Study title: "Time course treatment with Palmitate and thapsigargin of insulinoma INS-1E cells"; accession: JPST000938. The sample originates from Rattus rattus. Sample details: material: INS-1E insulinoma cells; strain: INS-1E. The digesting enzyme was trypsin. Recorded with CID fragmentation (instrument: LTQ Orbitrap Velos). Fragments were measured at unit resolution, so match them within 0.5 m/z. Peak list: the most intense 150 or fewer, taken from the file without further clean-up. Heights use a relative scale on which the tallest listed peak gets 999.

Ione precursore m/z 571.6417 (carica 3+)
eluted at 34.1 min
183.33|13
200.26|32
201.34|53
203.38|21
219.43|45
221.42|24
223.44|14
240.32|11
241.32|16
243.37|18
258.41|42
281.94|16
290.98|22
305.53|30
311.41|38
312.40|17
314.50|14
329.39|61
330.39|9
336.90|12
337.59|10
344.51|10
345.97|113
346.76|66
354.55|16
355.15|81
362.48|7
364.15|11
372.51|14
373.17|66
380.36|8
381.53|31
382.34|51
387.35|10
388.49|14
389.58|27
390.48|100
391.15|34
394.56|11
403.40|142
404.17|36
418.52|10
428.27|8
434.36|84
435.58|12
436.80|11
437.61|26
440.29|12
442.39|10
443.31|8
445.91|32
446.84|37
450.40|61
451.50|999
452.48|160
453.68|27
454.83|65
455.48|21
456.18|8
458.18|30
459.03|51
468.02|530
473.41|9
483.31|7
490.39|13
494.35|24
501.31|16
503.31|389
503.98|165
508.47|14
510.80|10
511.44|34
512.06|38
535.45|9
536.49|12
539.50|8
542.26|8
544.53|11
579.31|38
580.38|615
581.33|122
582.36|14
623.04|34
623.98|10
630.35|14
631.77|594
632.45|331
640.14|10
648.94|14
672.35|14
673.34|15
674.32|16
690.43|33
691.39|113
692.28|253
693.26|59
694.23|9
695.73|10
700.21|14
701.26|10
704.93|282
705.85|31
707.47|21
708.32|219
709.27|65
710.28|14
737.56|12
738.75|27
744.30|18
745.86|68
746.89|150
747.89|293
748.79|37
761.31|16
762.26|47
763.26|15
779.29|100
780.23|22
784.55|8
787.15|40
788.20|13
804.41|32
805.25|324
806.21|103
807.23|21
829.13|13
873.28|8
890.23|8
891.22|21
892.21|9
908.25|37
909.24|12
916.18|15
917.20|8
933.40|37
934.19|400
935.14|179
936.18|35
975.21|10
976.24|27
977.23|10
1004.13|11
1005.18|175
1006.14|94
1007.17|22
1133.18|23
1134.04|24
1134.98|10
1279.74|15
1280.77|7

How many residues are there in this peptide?
It contains 9 residues.

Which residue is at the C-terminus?
That is lysine (K).

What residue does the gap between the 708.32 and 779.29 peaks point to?
It works out to 70.97, which fits alanine (A) (residue mass 71.04).

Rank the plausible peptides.
1. [iTRAQ8plex]-EEEIEAQEK[iTRAQ8plex], confident, 99%

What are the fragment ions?
451.50 → y1
580.38 → y2
708.32 → y3
779.29 → y4
390.48 → y4^2+
908.25 → y5
454.83 → y5^2+
511.44 → y6^2+
692.28 → b3
805.25 → b4
403.40 → b4^2+
934.19 → b5
468.02 → b5^2+
1005.18 → b6
503.31 → b6^2+
631.77 → b8^2+
691.39 → y3-NH3
434.36 → b1 or y1-NH3
452.48 → y1 13C
581.33 → y2 13C
693.26 → b3 13C
709.27 → y3 13C
780.23 → y4 13C
806.21 → b4 13C
909.24 → y5 13C
935.14 → b5 13C
1006.14 → b6 13C

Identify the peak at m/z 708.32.
m/z 708.32 is y3: the last 3 residues (QEK), charge 1+.